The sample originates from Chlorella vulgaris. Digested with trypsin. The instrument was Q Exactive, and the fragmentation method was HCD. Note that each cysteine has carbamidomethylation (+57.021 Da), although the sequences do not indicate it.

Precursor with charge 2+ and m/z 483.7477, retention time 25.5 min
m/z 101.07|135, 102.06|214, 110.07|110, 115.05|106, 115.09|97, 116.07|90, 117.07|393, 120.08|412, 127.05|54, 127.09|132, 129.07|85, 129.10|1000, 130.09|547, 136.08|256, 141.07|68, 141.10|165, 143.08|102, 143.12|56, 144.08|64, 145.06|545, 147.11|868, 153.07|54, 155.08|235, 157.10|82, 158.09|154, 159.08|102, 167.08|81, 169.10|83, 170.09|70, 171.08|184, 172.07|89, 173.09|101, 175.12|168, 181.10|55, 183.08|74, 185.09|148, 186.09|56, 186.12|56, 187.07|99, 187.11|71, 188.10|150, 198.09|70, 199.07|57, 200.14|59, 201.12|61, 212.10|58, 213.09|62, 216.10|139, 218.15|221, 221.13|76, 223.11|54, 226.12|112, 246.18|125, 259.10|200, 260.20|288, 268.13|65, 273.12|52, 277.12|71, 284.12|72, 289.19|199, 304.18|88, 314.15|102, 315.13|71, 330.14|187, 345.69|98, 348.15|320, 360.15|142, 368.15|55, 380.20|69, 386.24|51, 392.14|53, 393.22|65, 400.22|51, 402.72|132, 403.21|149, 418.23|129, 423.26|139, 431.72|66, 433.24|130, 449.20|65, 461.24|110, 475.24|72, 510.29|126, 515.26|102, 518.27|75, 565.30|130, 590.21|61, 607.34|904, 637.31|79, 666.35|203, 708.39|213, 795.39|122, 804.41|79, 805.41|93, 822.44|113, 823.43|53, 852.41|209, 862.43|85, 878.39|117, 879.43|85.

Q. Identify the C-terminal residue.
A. Lysine (K).

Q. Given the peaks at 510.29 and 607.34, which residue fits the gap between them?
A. The distance between the peaks is 97.05, which fits the residue mass of proline (P), 97.05.

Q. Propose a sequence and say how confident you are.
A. SGNTPSYLK - 0.99

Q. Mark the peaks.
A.
a2	117.07
b2-H2O	127.05
y1-H2O	129.10
y1-NH3	130.09
Imm-Y	136.08
b2	145.06
y1	147.11
b3	259.10
y2	260.20
int(GNT)	273.12
y5++	304.18
int(PSY-H2O)	330.14
y6-H2O++	345.69
int(PSY)	348.15
b4	360.15
y7-H2O++	402.72
y7-NH3++	403.21
y3	423.26
y8-NH3++	431.72
int(TPSY)	449.20
int(PSYL)	461.24
precursor-NH3++	475.24
y4	510.29
y5	607.34
y6	708.39
y7-NH3	805.41
y7	822.44
y8-NH3	862.43

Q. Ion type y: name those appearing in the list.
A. y1, y2, y3, y4, y5, y6 and y7.